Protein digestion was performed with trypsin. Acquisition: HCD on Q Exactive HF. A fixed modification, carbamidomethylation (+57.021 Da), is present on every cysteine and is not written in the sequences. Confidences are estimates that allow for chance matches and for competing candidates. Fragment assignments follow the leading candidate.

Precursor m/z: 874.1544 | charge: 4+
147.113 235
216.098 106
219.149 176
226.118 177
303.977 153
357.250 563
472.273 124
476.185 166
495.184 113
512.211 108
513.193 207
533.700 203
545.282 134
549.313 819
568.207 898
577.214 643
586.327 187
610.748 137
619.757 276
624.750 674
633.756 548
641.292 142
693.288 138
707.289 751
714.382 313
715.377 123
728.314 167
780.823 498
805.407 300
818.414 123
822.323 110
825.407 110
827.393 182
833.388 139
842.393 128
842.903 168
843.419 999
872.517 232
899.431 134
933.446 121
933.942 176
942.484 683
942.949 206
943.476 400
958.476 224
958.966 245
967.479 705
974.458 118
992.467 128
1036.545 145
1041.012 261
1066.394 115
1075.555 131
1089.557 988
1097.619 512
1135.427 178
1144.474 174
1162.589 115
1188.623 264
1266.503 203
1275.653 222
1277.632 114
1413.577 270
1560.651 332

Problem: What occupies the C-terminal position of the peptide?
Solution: It is lysine (K).

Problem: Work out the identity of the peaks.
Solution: y1 +K at 147.11; y3 +PL at 357.25; y4 +D at 472.27; y5 +N at 586.33; y6 +Q at 714.38; y7 +E at 843.42; y8 +V at 942.48; y9 +F at 1089.56; y9^2+ at 545.28; y10 +V at 1188.62; y11 +S at 1275.65; y18^2+ at 967.48; y19^2+ +F at 1041.01; b7 at 822.32; b8^2+ +E at 476.19; b9 +D at 1066.39; b9^2+ at 533.70; b10^2+ +S at 577.21; b11 +L at 1266.50; b11^2+ at 633.76; b12 +F at 1413.58; b12^2+ at 707.29; b13 +F at 1560.65; b13^2+ at 780.82; y7-H2O at 825.41; y18-H2O^2+ at 958.48; y18-NH3^2+ at 958.97; y21-NH3^2+ at 1162.59; b10-H2O^2+ at 568.21; b11-H2O^2+ at 624.75; b21-H2O^2+ at 1144.47; int TN at 216.10

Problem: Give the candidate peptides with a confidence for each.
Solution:
1) M[+15.9949]HHDDGLEDSLFFPSGTTNTSVFVEQNDPLK: 0.99

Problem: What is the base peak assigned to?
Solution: Identity of m/z 843.419: y7 - the last 7 residues (EQNDPLK), charge 1+.